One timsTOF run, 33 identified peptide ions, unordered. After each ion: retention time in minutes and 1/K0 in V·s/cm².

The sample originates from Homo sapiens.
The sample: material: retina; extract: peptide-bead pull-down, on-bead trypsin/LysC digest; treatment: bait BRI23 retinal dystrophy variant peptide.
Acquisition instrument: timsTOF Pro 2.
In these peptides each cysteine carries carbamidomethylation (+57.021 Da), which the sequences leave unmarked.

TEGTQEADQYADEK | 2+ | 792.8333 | 9.9 min | 1.023
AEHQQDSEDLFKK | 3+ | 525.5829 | 10.7 min | 0.797
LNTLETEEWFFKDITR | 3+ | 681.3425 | 41.9 min | 0.930
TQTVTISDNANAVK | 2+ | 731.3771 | 14.1 min | 1.018
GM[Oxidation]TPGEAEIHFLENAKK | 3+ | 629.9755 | 30.2 min | 0.870
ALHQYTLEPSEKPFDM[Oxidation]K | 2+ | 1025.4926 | 23.7 min | 1.222
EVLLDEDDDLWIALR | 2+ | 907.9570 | 42.2 min | 1.133
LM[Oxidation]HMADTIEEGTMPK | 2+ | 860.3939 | 23.5 min | 1.179
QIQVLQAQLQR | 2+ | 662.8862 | 24.7 min | 0.979
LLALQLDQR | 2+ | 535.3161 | 29.1 min | 0.881
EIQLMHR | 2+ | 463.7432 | 13.8 min | 0.814
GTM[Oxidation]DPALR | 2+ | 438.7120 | 8.4 min | 0.771
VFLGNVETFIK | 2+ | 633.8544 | 37.4 min | 0.988
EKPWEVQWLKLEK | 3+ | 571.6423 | 33.5 min | 0.867
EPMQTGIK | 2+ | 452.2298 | 9.4 min | 0.801
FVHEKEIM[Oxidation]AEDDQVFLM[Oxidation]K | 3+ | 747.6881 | 30.3 min | 0.987
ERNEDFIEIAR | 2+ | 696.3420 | 22.5 min | 0.999
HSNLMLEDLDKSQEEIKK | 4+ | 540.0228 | 22.5 min | 0.807
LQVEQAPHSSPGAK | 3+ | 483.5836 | 9.1 min | 0.838
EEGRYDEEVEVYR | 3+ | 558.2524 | 16.5 min | 0.854
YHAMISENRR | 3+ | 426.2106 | 7.7 min | 0.755
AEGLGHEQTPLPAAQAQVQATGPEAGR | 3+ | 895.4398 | 21.4 min | 0.988
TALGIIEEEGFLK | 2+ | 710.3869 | 38.5 min | 1.012
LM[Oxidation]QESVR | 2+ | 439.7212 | 6.5 min | 0.782
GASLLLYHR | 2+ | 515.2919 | 20.7 min | 0.883
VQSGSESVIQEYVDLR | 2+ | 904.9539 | 35.2 min | 1.132
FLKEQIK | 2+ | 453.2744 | 10.4 min | 0.813
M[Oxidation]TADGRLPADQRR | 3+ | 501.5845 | 8.4 min | 0.790
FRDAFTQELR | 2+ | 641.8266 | 21.1 min | 0.963
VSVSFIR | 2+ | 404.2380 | 23.5 min | 0.763
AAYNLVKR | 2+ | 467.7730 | 10.7 min | 0.826
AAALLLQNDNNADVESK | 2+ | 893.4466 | 22.2 min | 1.122
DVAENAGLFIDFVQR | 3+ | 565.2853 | 42.1 min | 0.867